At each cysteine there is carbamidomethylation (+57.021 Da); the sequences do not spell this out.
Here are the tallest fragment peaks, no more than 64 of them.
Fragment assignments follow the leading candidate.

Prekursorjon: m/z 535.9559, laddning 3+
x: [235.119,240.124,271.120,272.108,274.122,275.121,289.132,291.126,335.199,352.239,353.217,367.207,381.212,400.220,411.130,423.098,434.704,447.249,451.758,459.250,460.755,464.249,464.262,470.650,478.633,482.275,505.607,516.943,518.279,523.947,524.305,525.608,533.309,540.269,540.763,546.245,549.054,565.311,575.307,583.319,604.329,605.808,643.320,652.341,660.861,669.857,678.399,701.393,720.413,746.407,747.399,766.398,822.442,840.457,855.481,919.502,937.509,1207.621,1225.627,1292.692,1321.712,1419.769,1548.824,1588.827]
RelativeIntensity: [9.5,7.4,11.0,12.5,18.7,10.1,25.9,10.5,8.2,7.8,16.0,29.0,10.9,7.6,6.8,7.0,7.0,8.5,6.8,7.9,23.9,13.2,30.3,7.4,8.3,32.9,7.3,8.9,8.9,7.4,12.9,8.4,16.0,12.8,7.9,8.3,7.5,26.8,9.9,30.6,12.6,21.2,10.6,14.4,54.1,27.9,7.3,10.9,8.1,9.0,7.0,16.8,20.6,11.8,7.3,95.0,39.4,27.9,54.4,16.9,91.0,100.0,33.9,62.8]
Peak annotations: 482.275 y(4); 583.319 y(5); 840.457 y(8); 937.509 y(9); 533.309 y(10)(2+); 1225.627 y(11); 669.857 y(12)(2+); 1548.824 y(14); 516.943 y(14)(3+); 381.212 b(4); 766.398 b(7); 367.207 y(3)-H2O; 464.262 y(4)-H2O; 565.311 y(5)-H2O; 678.399 y(6)-H2O; 822.442 y(8)-H2O; 919.502 y(9)-H2O; 524.305 y(10)-H2O(2+); 1207.621 y(11)-H2O; 1321.712 y(12)-NH3; 660.861 y(12)-H2O(2+); 1419.769 y(13)-H2O; 353.217 a(4); 235.119 int PH; 274.122 int LC; 289.132 int CK
Best hit: GQ(-17.03)VLCKPGSITPHTK
Assignment confidence: 0.40

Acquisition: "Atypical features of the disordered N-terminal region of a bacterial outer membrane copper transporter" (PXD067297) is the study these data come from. The sample was prepared from Caulobacter vibrioides NA1000. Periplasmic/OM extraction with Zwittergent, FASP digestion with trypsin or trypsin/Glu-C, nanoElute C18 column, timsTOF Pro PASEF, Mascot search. Experimental condition: strain: NA1000; medium: PYE. enzyme=trypsin. Recorded on timsTOF Pro.